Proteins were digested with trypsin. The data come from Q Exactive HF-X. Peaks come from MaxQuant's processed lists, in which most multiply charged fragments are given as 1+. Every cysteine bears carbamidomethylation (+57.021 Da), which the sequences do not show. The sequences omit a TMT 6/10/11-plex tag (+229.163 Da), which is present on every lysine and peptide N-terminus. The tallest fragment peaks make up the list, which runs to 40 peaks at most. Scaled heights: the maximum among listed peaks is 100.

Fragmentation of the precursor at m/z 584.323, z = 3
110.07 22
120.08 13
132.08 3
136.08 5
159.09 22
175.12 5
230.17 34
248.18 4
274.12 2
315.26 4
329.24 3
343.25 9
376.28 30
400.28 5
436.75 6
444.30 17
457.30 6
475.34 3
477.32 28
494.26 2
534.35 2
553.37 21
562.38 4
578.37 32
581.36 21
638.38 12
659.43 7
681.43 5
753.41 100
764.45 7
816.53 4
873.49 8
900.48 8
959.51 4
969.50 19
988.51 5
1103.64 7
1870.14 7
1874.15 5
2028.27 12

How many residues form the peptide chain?
Residue count: 11.

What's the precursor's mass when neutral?
1749.947 Da. Working: subtract the proton mass 1.00728 from the m/z, then multiply by 3.

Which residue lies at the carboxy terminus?
Lysine, written K.

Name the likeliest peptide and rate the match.
LTHGDFSWTTK
ID confidence: 99%

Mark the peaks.
- 110.07: H immonium
- 120.08: F immonium
- 159.09: W immonium
- 230.17: cleaved tag
- 274.12: internal SW
- 315.26: a1
- 343.25: b1
- 376.28: y1
- 444.30: b2
- 477.32: y2
- 494.26: b7(2+)
- 553.37: a3
- 578.37: y3
- 581.36: b3
- 638.38: b4
- 753.41: b5
- 764.45: y4
- 900.48: b6
- 969.50: b7-H2O

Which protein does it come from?
Phospholipase D2 (PLD2, O14939), residues 91 to 101.